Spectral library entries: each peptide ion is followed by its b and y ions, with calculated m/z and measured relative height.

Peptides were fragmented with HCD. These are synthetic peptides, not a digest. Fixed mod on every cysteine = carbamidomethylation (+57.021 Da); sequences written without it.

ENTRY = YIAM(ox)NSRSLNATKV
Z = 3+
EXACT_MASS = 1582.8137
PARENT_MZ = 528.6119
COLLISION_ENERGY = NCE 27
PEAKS
246.181  40 "y2"
277.155  140 "b2"
347.229  20 "y3"
348.192  10 "b3"
532.309  10 "y5"
545.304  30 "y10(2+)"
618.822  70 "y11(2+)"
654.340  999 "y12(2+)"
710.882  120 "y13(2+)"

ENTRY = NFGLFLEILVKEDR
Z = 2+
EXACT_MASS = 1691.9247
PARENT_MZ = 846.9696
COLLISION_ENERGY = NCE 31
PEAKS
175.119  275 "y1"
262.119  475 "b2"
319.140  824 "b3"
432.224  275 "b4"
547.283  275 "y4"
579.293  125 "b5"
631.361  200 "y10(2+)"
646.352  250 "y5"
716.414  275 "y12(2+)"
759.436  450 "y6"
789.948  200 "y13(2+)"
872.520  325 "y7"
1001.563  599 "y8"
1114.647  624 "y9"
1261.715  999 "y10"
1431.821  375 "y12"

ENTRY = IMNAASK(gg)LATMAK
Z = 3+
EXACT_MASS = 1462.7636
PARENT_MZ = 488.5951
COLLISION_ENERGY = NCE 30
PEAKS
147.113  320 "y1"
218.150  330 "y2"
245.132  320 "b2"
349.190  240 "y3"
359.175  180 "b3"
430.212  120 "b4"
438.752  100 "y7(2+)"
450.238  470 "y4"
472.255  30 "b8(2+)"
482.268  240 "y8(2+)"
501.249  70 "b5"
517.787  230 "y9(2+)"
521.275  999 "y5"
553.305  350 "y10(2+)"
558.297  80 "b10(2+)"
610.327  350 "y11(2+)"
634.359  839 "y6"
675.847  340 "y12(2+)"
830.419  80 "b7"
876.497  210 "y7"
963.529  500 "y8"
1034.566  410 "y9"
1105.603  160 "y10"
1219.646  30 "y11"

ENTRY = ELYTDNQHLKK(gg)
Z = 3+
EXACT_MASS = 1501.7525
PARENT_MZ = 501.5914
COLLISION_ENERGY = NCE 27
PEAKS
243.134  70 "b2"
261.156  110 "y1"
389.251  60 "y2"
441.251  110 "y6(2+)"
498.765  360 "y7(2+)"
502.335  70 "y3"
549.289  999 "y8(2+)"
621.809  100 "b10(2+)"
630.820  809 "y9(2+)"
639.394  70 "y4"
687.362  40 "y10(2+)"
767.452  20 "y5"
881.495  20 "y6"
996.522  30 "y7"
1097.570  10 "y8"

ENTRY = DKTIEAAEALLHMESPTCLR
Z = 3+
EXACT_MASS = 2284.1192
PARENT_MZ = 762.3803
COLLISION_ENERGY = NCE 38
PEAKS
173.092  50 "b3(2+)"
175.119  500 "y1"
244.129  639 "b2"
288.203  90 "y2"
345.177  380 "b3"
448.234  40 "y3"
458.261  80 "b4"
549.281  40 "y4"
565.758  470 "y9(2+)"
587.304  60 "b5"
622.300  80 "y10(2+)"
646.334  390 "y5"
658.341  50 "b6"
678.842  30 "y11(2+)"
712.366  20 "b13(2+)"
714.360  100 "y12(2+)"
729.378  40 "b7"
733.366  639 "y6"
778.882  40 "y13(2+)"
814.400  90 "y14(2+)"
849.919  120 "y15(2+)"
858.420  30 "b8"
862.409  679 "y7"
914.440  90 "y16(2+)"
929.457  100 "b9"
970.982  50 "y17(2+)"
993.449  999 "y8"
1042.542  40 "b10"
1130.508  779 "y9"
1243.592  310 "y10"
1356.676  100 "y11"
1427.713  60 "y12"

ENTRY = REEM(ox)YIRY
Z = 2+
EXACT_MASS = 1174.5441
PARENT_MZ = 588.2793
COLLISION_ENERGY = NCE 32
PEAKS
182.081  385 "y1"
281.618  214 "b4(2+)"
286.151  285 "b2"
338.182  171 "y2"
415.194  771 "b3"
451.266  171 "y3"
497.742  999 "b7(2+)"
562.229  542 "b4"
614.330  285 "y4"
725.292  814 "b5"
761.365  143 "y5"
838.376  400 "b6"
890.408  228 "y6"
1019.450  243 "y7"

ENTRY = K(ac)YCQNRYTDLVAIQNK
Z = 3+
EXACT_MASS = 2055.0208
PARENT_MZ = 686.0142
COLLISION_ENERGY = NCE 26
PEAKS
147.113  50 "y1"
261.156  190 "y2"
334.176  60 "b2"
389.214  80 "y3"
446.708  80 "b6(2+)"
494.207  60 "b3"
502.298  220 "y4"
528.240  60 "b7(2+)"
573.336  450 "y5"
578.764  70 "b8(2+)"
636.277  619 "b9(2+)"
672.404  230 "y6"
692.819  380 "b10(2+)"
742.354  220 "b11(2+)"
777.872  100 "b12(2+)"
781.918  170 "y13(2+)"
785.488  80 "y7"
861.933  999 "y14(2+)"
900.515  200 "y8"
943.465  490 "y15(2+)"
1384.631  60 "b10"

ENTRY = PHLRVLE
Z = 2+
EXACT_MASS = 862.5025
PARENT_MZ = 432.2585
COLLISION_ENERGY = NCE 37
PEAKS
148.060  110 "y1"
235.119  370 "b2"
252.656  120 "b4(2+)"
261.145  40 "y2"
302.190  30 "b5(2+)"
348.203  10 "b3"
358.732  10 "b6(2+)"
383.732  559 "y6(2+)"
504.304  50 "b4"
516.314  200 "y4"
603.373  40 "b5"
629.398  999 "y5"
766.457  579 "y6"